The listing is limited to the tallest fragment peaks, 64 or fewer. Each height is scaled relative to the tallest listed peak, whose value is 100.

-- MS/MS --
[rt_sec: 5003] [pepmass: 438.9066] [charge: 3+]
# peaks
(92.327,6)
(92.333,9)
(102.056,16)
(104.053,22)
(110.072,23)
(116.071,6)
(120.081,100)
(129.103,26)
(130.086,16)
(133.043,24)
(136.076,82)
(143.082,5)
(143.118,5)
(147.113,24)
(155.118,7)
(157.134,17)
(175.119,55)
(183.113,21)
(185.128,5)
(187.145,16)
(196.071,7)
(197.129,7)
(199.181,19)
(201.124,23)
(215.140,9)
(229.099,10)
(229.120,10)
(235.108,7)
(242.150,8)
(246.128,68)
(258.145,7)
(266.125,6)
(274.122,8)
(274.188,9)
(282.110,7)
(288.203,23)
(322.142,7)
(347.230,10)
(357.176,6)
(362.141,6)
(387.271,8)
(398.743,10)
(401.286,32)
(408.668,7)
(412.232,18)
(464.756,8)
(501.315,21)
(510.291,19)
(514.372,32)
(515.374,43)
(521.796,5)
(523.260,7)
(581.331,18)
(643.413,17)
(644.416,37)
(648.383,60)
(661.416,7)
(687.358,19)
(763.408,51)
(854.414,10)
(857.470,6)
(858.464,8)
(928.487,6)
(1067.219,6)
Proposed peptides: {"C[Carbamidomethyl]LLAGLFQHQK": "99%"}
Mods: carbamidomethylation on C1 | Error: +5.0 ppm | Protein: Lysophosphatidic acid phosphatase type 6 (Acp6, Q8BP40) | Order not fixed by the main ion series: C1-L2, G5-L6, F7-Q8, H9-Q10
Assigned peaks:
110.072  Imm-H
120.081  Imm-F
129.103  y(1)-H2O
130.086  y(1)-NH3
133.043  a(1)
147.113  y(1)
242.150  int LAG
246.128  a(2)
258.145  y(2)-NH3
274.122  b(2)
412.232  y(3)
464.756  y(8) 2+
523.260  y(4)-NH3
687.358  y(5)
857.470  y(7)
928.487  y(8)

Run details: Source species: Mus musculus. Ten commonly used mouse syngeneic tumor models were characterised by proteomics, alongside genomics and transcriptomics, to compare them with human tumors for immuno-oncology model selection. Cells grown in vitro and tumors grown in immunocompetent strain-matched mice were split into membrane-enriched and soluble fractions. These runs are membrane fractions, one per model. The sample: strain: RENCA; tumor type: renal cancer; extract: membrane-enriched fraction. Protein cleavage by trypsin. Fragmentation was carried out by HCD, with Q Exactive as the instrument.